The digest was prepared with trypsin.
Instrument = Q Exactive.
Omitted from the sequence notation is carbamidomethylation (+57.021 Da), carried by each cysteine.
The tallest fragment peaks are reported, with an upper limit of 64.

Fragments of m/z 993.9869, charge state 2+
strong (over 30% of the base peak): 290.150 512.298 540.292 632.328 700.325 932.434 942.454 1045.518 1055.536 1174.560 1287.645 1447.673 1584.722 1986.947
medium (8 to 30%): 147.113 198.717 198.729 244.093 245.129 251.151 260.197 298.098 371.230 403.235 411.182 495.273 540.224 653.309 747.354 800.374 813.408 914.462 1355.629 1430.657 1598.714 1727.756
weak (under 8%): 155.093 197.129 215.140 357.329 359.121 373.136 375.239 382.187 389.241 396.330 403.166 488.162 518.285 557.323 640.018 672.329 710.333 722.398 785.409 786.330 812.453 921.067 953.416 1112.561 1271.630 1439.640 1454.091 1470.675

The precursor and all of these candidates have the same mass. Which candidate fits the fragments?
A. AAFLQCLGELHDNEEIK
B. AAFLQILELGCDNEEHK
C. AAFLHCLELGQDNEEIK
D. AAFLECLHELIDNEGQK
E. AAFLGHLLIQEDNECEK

Option C.

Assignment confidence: almost certain, 99%
Fragment matches: 147.113 [y1]; 244.093 [internal-QD]; 251.151 [internal-LH]; 260.197 [y2]; 290.150 [b3]; 298.098 [internal-HC]; 359.121 [internal-DNE]; 371.230 [y3-H2O]; 373.136 [internal-NEE]; 375.239 [a4]; 389.241 [y3]; 403.166 [internal-CLE]; 403.235 [b4]; 411.182 [internal-LHC]; 488.162 [internal-DNEE]; 512.298 [a5]; 518.285 [y4]; 540.224 [internal-HCLE]; 540.292 [b5]; 632.328 [y5]; 672.329 [a6]; 700.325 [b6]; 747.354 [y6]; 785.409 [a7]; 813.408 [b7]; 914.462 [a8]; 932.434 [y8]; 942.454 [b8]; 1045.518 [y9]; 1055.536 [b9]; 1112.561 [b10]; 1174.560 [y10]; 1287.645 [y11]; 1355.629 [b12]; 1430.657 [y12-NH3]; 1447.673 [y12]; 1584.722 [y13]; 1598.714 [b14]; 1727.756 [b15]